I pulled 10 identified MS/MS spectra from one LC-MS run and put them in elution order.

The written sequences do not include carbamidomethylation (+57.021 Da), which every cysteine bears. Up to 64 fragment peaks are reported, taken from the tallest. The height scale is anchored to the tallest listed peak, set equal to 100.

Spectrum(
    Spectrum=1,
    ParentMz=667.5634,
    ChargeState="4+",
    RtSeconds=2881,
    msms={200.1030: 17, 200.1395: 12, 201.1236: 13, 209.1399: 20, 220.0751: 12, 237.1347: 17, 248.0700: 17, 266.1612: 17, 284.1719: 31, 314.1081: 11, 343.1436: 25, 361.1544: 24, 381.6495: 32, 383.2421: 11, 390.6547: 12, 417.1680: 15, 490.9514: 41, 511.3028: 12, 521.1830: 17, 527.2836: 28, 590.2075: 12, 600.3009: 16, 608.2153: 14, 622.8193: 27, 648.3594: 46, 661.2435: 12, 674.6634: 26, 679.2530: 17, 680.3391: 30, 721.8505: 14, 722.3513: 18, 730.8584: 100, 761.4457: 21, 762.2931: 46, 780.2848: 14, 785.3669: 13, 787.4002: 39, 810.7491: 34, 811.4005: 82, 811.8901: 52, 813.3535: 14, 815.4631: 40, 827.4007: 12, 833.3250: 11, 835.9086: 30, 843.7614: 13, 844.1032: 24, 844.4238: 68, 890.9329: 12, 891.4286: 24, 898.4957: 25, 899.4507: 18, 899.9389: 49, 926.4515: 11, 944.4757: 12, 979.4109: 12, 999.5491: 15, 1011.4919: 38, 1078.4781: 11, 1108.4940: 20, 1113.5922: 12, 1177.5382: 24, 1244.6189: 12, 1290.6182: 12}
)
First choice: CSLCSATAQNLTDMNTHIHQVHK isolated at M+1
How sure: 90%
Close rivals: -
Matched intensity: 58%
Precursor neutral mass: 2666.224 Da (M+1 peak)
Order taken from the database: C1-S2, T7-Q9, H22-K23
Fragment ions: 730.8584 (y12^2+), 844.4238 (y14^2+), 899.9389 (y15-17^2+), 762.2931 (b7-18), 648.3594 (y5), 787.4002 (y13^2+), 284.1719 (y2), 680.3391 (y11^2+), 835.9086 (y14-17^2+), 622.8193 (y10^2+), 898.4957 (y7), 343.1436 (b3-18), 361.1544 (b3), 761.4457 (y6), 209.1399 (int VH-28), 722.3513 (y12-17^2+), 899.4507 (y15-18^2+), 679.2530 (b6), 237.1347 (int VH), 248.0700 (b2), 266.1612 (y2-18), 521.1830 (b4), 200.1030 (int AQ), 999.5491 (y8), 721.8505 (y12-18^2+), 608.2153 (b5), 201.1236 (int SL), 1113.5922 (y9), 979.4109 (b9), 220.0751 (a2), 1244.6189 (y10), 590.2075 (b5-18), 511.3028 (y4), 661.2435 (b6-18), 383.2421 (y3), 1078.4781 (b19^2+), 833.3250 (b8-18)

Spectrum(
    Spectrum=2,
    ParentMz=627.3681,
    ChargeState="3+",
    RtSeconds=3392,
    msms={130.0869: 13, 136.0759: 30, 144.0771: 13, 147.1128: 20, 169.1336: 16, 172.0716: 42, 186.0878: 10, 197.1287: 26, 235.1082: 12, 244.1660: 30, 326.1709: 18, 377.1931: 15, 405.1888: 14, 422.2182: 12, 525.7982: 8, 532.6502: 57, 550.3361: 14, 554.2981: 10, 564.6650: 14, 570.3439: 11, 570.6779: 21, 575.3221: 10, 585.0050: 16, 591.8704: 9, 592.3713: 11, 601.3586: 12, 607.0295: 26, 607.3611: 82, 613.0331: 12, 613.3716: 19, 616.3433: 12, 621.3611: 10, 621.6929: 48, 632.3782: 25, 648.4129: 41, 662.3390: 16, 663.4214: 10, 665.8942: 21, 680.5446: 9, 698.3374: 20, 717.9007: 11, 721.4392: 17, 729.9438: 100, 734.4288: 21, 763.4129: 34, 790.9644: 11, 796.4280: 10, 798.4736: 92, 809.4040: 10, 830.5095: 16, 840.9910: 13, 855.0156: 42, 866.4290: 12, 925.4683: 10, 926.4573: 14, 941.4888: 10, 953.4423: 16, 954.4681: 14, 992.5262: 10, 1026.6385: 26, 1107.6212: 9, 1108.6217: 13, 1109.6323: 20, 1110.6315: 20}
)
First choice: [Carbamyl]-QLHYLRPVVVLERSK
How sure: 99%
Close rivals: -
Mass error: +1.7 ppm
Matched intensity: 51%
Precursor neutral mass: 1879.082 Da
Order taken from the database: P7-V8, L11-S14
Fragment ions: 729.9438 (y12^2+), 798.4736 (y13^2+), 532.6502 (y13^3+), 621.6929 (precursor-17^3+), 172.0716 (b1), 855.0156 (y14^2+), 648.4129 (y11^2+), 136.0759 (Y immonium), 197.1287 (int PV), 1026.6385 (y9), 632.3782 (y5), 570.6779 (y14^3+ isotope), 147.1128 (y1), 169.1336 (int PV-28), 830.5095 (y7), 405.1888 (b3-17), 130.0869 (y1-17), 144.0771 (a1), 422.2182 (b3), 592.3713 (y10^2+ isotope), 570.3439 (y14^3+), 621.3611 (precursor-18^3+), 591.8704 (y10^2+), 525.7982 (b8^2+)
Likely also present: SLRTTGFYSGFSEVAEK, charge 3, m/z 626.98; its peaks: 616.3433 (b6), 662.3390 (y6), 763.4129 (b7), 809.4040 (y7), 866.4290 (y8)

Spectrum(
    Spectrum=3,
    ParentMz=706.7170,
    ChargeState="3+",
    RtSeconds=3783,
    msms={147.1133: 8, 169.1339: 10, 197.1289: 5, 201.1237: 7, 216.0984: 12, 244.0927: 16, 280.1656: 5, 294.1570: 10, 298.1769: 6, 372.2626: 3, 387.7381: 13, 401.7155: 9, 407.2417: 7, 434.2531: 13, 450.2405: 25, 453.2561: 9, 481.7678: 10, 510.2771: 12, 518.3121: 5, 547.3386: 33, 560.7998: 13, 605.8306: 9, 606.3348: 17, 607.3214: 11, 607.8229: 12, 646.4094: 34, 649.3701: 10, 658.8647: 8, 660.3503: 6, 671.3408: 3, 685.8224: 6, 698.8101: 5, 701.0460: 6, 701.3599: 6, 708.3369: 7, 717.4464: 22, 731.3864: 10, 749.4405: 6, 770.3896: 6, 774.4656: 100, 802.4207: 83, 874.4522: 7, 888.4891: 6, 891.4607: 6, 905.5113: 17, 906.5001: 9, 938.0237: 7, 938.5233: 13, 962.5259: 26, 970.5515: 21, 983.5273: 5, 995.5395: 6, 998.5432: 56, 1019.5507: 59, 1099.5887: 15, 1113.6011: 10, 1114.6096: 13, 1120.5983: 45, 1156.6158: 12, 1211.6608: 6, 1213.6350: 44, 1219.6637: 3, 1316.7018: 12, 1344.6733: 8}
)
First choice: DQFLRAAPVTGGMGAVLMRK
How sure: 99%
Close rivals: -
Mass error: +2.5 ppm
Matched intensity: 84%
Precursor neutral mass: 2117.129 Da
Order taken from the database: D1-Q2, F3-R5, M18-R19
Fragment ions: 774.4656 (y7), 802.4207 (b7), 1019.5507 (y10), 998.5432 (b9), 1120.5983 (y11), 1213.6350 (b12), 646.4094 (y5), 547.3386 (y4), 962.5259 (y9), 450.2405 (b8^2+), 717.4464 (y6), 970.5515 (a9), 905.5113 (y8), 244.0927 (b2), 1099.5887 (b10), 560.7998 (y11^2+), 434.2531 (y3), 387.7381 (y7^2+), 938.5233 (y18^2+ isotope), 1316.7018 (y13), 510.2771 (y10^2+), 1156.6158 (b11), 216.0984 (a2), 607.8229 (b12^2+ isotope), 607.3214 (b12^2+), 731.3864 (b6), 169.1339 (int PV-28), 481.7678 (y9^2+), 401.7155 (b7^2+), 453.2561 (y8^2+), 658.8647 (y13^2+), 1344.6733 (b13), 147.1133 (y1), 938.0237 (y18^2+), 201.1237 (int VT), 701.0460 (precursor-17^3+), 660.3503 (b5), 888.4891 (y8-17), 298.1769 (int PVT), 701.3599 (b14^2+), 280.1656 (int PVT-18), 197.1289 (int PV), 1219.6637 (y12)

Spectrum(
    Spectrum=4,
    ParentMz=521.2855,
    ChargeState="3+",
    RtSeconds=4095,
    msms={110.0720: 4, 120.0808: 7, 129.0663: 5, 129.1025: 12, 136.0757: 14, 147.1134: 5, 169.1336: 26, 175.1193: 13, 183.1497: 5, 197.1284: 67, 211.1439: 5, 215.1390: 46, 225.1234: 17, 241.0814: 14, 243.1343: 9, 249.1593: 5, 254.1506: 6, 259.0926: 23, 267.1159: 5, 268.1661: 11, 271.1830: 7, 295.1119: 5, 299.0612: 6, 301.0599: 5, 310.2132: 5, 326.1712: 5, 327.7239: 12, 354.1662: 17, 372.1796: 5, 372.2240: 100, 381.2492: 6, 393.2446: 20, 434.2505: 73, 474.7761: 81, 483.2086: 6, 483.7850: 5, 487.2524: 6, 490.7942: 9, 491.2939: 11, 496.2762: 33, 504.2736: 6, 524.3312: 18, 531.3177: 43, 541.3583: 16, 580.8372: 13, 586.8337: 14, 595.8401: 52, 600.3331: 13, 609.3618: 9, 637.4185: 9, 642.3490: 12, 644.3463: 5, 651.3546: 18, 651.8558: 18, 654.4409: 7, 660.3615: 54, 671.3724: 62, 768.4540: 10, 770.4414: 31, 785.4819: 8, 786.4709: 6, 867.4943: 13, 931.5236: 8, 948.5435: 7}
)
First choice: ELEEIYMLPRIR
How sure: 99%
Close rivals: -
Mass error: +0.8 ppm
Matched intensity: 50%
Precursor neutral mass: 1560.835 Da
Order taken from the database: E1-L2, P9-I11
Fragment ions: 474.7761 (y7^2+), 660.3615 (y10^2+), 595.8401 (y9^2+), 215.1390 (a2), 531.3177 (y8^2+), 259.0926 (int EE), 393.2446 (y6^2+), 524.3312 (y4-17), 651.8558 (y10-18^2+ isotope), 651.3546 (y10-18^2+), 354.1662 (b3-18), 225.1234 (b2-18), 541.3583 (y4), 241.0814 (int EE-18), 136.0757 (Y immonium), 586.8337 (y9-18^2+), 175.1193 (y1), 327.7239 (y5^2+), 768.4540 (y6-17), 243.1343 (b2), 637.4185 (y5-17), 931.5236 (y7-17), 785.4819 (y6), 271.1830 (y4^2+), 948.5435 (y7), 654.4409 (y5), 483.2086 (b4-18), 372.1796 (b3), 295.1119 (int YM), 183.1497 (int LP-28), 267.1159 (int YM-28), 211.1439 (int LP)

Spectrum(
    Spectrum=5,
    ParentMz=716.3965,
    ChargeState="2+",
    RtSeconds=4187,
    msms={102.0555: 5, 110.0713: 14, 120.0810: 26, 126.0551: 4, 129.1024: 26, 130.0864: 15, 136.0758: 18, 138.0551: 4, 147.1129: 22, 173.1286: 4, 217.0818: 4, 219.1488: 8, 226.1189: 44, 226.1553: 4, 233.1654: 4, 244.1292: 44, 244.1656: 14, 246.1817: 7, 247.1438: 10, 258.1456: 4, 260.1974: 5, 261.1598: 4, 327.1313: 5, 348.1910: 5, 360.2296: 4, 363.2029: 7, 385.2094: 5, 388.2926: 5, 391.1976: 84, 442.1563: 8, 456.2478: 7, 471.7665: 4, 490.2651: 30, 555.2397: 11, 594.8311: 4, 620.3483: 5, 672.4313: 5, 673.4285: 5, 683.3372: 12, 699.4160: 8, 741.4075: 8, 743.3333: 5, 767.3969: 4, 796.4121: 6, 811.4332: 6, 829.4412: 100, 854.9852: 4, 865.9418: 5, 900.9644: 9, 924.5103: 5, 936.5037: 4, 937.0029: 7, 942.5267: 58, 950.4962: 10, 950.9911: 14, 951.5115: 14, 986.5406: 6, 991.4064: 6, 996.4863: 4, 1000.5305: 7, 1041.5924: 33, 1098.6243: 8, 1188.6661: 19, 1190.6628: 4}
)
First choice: [Carbamyl]-SIFVLPNDDLKK
How sure: 99%
Close rivals: -
Mass error: +1.1 ppm
Matched intensity: 70%
Precursor neutral mass: 1430.778 Da
Order taken from the database: S1-I2, P6-D9, L10-K11
Fragment ions: 829.4412 (y7), 391.1976 (b3), 942.5267 (y8), 244.1292 (b2), 226.1189 (b2-18), 1041.5924 (y9), 490.2651 (b4), 129.1024 (y1-18), 120.0810 (F immonium), 147.1129 (y1), 1188.6661 (y10), 130.0864 (y1-17), 683.3372 (int PNDDLK), 555.2397 (int PNDDL), 247.1438 (int FV), 442.1563 (int PNDD), 219.1488 (int FV-28), 363.2029 (a3), 811.4332 (y7-18), 327.1313 (int PND), 924.5103 (y8-18), 388.2926 (y3), 594.8311 (y10^2+), 360.2296 (int IFV), 233.1654 (int IF-28), 261.1598 (int IF), 471.7665 (y8^2+)

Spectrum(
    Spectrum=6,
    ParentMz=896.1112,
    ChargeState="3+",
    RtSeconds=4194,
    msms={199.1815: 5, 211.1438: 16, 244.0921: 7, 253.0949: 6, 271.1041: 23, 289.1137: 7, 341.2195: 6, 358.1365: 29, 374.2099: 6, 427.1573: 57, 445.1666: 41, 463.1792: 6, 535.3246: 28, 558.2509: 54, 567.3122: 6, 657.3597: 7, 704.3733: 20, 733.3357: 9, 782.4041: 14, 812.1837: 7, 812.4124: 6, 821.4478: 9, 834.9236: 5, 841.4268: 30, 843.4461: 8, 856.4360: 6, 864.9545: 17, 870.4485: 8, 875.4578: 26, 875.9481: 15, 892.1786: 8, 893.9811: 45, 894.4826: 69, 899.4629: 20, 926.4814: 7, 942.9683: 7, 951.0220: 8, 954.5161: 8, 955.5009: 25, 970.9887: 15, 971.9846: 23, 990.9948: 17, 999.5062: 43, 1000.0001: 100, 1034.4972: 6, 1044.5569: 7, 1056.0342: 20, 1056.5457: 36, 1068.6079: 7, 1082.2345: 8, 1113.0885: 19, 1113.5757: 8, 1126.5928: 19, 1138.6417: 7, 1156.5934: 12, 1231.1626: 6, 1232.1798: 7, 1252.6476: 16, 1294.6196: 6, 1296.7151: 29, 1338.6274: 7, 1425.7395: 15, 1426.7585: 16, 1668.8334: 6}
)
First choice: [Carbamyl]-ASSSSLIGGSGAGWEGTALLHHGSYIK
How sure: 99%
Close rivals: -
Mass error: -1.1 ppm
Matched intensity: 44%
Precursor neutral mass: 2685.312 Da
Order taken from the database: A1-S3, G9-G11, G13-W14, G16-T17, A18-L19, G23-K27
Fragment ions: 1000.0001 (y20^2+ isotope), 558.2509 (b6-18), 999.5062 (y20^2+), 445.1666 (b5-18), 841.4268 (y7), 358.1365 (b4-18), 1296.7151 (y12), 271.1041 (b3-18), 704.3733 (y6), 1056.0342 (y21^2+), 990.9948 (y20-17^2+), 970.9887 (y19^2+), 1425.7395 (y13), 870.4485 (y16^2+), 954.5161 (y8), 289.1137 (b3), 1138.6417 (y10), 1668.8334 (y15), 463.1792 (b5), 567.3122 (y5), 341.2195 (int LIGG), 834.9236 (y15^2+)

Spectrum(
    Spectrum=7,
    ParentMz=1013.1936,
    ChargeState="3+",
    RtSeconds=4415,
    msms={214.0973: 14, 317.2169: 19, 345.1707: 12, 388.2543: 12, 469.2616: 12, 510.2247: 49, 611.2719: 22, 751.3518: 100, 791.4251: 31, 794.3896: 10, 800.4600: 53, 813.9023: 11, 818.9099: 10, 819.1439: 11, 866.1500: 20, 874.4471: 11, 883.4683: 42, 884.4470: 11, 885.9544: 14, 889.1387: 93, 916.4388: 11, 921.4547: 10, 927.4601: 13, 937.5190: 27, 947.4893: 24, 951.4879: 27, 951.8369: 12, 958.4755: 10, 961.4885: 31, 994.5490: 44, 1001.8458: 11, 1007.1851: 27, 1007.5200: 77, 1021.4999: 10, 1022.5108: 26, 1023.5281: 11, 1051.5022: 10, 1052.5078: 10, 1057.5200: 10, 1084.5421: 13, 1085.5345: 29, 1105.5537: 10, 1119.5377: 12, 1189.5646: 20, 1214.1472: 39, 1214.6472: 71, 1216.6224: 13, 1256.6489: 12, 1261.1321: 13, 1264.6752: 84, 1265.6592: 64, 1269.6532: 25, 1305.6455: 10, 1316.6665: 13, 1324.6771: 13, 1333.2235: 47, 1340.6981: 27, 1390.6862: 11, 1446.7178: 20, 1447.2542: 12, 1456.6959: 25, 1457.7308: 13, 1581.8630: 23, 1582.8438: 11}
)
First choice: WWHTGALYRIGDLQAFQGHGAGNLAGLK
How sure: 90%
Close rivals: -
Mass error: +3.9 ppm
Matched intensity: 54%
Precursor neutral mass: 3036.559 Da
Order taken from the database: G5-D12, L13-Q14, G20-L24, G26-K28
Fragment ions: 889.1387 (y26^3+), 1264.6752 (y25^2+), 1007.5200 (precursor-17^3+), 1214.6472 (y24^2+ isotope), 800.4600 (y9), 510.2247 (b3), 994.5490 (y11), 1214.1472 (y24^2+), 791.4251 (y16^2+), 937.5190 (y10), 1007.1851 (precursor-18^3+), 1340.6981 (y14), 1022.5108 (b17^2+), 1456.6959 (b12), 1269.6532 (y13), 1581.8630 (y16), 611.2719 (b4), 317.2169 (y3), 1324.6771 (b11-17), 1316.6665 (b24-18^2+), 388.2543 (y4), 469.2616 (y10^2+), 345.1707 (a2), 1119.5377 (b19^2+), 1105.5537 (y12-17), 958.4755 (b16^2+)

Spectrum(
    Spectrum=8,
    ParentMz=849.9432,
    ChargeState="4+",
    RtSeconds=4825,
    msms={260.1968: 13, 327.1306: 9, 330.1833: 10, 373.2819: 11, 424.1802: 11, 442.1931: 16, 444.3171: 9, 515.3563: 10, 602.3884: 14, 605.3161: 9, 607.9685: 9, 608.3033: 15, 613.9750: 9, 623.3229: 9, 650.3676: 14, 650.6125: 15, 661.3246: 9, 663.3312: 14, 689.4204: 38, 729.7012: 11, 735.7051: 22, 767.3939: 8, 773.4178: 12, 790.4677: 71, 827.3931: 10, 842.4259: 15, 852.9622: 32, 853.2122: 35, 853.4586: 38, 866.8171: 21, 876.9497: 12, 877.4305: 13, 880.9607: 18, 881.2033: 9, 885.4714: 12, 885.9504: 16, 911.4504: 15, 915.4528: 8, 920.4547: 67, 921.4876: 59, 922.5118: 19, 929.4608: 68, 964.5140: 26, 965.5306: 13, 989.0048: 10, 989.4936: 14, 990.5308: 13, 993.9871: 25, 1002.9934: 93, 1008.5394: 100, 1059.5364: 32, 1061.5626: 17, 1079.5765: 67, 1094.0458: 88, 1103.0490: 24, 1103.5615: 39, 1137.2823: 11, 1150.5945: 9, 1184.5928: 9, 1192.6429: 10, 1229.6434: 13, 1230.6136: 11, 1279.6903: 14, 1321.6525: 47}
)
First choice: VSERSLTPGQEHPPPASSFLSLASMTSSAALLK
How sure: 99%
Close rivals: -
Mass error: +1.2 ppm
Matched intensity: 61%
Precursor neutral mass: 3395.744 Da
Order taken from the database: V1-T7, P8-E11, P13-A16, S24-M25, L32-K33
Fragment ions: 1008.5394 (y10), 1002.9934 (b19^2+), 1094.0458 (b21-18^2+), 790.4677 (y8), 929.4608 (b18^2+), 920.4547 (b18-18^2+), 1079.5765 (y11), 1321.6525 (b12), 689.4204 (y7), 1059.5364 (b20^2+), 993.9871 (b19-18^2+), 1103.0490 (b21^2+), 735.7051 (b21^3+), 1061.5626 (y11-18), 885.9504 (b17^2+), 842.4259 (b16^2+), 602.3884 (y6), 1279.6903 (y13), 990.5308 (y10-18), 877.4305 (b17-17^2+), 260.1968 (y2), 773.4178 (b7), 373.2819 (y3), 515.3563 (y5), 444.3171 (y4), 661.3246 (b12^2+), 1150.5945 (b22-18^2+), 1184.5928 (b11)

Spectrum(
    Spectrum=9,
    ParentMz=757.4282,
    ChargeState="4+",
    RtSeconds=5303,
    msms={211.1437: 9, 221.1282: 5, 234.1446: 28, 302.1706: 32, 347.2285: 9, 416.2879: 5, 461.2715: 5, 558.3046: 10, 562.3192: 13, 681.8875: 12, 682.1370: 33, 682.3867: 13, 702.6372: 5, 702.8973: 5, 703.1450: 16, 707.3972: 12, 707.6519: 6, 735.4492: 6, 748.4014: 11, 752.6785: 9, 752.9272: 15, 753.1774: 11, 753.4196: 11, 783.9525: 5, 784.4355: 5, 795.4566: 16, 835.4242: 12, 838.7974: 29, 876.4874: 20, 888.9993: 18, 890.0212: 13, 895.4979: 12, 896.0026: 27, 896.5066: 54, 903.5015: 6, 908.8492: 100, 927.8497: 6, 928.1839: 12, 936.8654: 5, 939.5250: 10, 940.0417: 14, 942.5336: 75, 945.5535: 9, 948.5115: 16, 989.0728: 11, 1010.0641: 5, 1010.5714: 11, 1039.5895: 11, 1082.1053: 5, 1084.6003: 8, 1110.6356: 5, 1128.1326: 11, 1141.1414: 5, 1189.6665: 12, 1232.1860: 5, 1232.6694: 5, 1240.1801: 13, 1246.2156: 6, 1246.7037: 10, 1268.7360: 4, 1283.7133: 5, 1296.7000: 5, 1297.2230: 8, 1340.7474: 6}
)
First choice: SITPLMLSGIIRRQPVSLDLSWTNISK isolated at M+1
How sure: 90%
Close rivals: -
Matched intensity: 52%
Precursor neutral mass: 3025.684 Da (M+1 peak)
Order taken from the database: S1-I2, M6-Q14, P15-D19, S26-K27
Fragment ions: 908.8492 (y24^3+), 942.5336 (y25^3+), 682.1370 (y24^4+ isotope), 302.1706 (b3), 838.7974 (y22^3+), 234.1446 (y2), 876.4874 (y23^3+), 948.5115 (y8), 752.9272 (precursor-17^4+), 682.3867 (y24^4+ 2nd isotope), 562.3192 (y5), 835.4242 (y7), 681.8875 (y24^4+), 748.4014 (y6), 1039.5895 (b19^2+), 753.1774 (precursor-17^4+ isotope), 347.2285 (y3), 211.1437 (int PL), 752.6785 (precursor-18^4+), 461.2715 (y4), 783.9525 (b14^2+)

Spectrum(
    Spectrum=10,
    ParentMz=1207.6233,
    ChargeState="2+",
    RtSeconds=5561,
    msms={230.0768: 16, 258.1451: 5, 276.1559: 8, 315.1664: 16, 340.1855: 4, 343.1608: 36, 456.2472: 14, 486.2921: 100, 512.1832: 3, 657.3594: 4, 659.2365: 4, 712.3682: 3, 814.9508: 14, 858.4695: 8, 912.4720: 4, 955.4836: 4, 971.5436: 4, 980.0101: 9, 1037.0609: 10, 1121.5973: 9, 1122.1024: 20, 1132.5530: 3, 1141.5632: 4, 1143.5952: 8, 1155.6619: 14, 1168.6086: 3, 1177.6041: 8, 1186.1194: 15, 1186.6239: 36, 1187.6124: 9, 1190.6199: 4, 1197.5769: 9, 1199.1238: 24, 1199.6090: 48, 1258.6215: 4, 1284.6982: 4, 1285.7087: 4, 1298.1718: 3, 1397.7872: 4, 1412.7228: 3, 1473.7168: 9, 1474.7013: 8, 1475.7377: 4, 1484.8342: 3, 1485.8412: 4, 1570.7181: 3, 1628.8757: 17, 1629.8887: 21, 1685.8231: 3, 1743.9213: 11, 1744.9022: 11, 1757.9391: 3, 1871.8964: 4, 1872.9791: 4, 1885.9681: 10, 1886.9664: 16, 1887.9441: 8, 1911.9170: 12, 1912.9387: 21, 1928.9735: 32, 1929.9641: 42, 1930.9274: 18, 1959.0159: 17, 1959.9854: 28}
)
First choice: [Carbamyl]-EGLISQDGSSLEALLRTDPLEK
How sure: 99%
Close rivals: -
Mass error: -0.7 ppm
Matched intensity: 58%
Precursor neutral mass: 2413.232 Da
Order taken from the database: S5-Q6, G8-S9, A13-L14, R16-D18, P19-L20, E21-K22
Fragment ions: 486.2921 (y4), 1929.9641 (b18 isotope), 343.1608 (b3), 1928.9735 (b18), 1199.1238 (precursor-17^2+), 1629.8887 (y15 isotope), 1122.1024 (y21^2+ isotope), 1628.8757 (y15), 1959.0159 (y18), 315.1664 (a3), 230.0768 (b2), 1155.6619 (y10), 456.2472 (b4), 814.9508 (y15^2+), 1911.9170 (b18-17), 1743.9213 (y16), 980.0101 (y18^2+), 1121.5973 (y21^2+), 858.4695 (y7), 276.1559 (y2), 258.1451 (y2-18), 1285.7087 (y11 isotope), 1284.6982 (y11), 1397.7872 (y12), 971.5436 (y8), 1485.8412 (y13 isotope), 340.1855 (int PLE), 1484.8342 (y13)

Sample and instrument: Sample organism: Homo sapiens. Conditions of this sample: strain: U2OS; treatment: untreated; time: 0 h; extract: His10-SUMO-2 conjugate purification (denaturing). The sample was digested using trypsin. Dissociation method: HCD.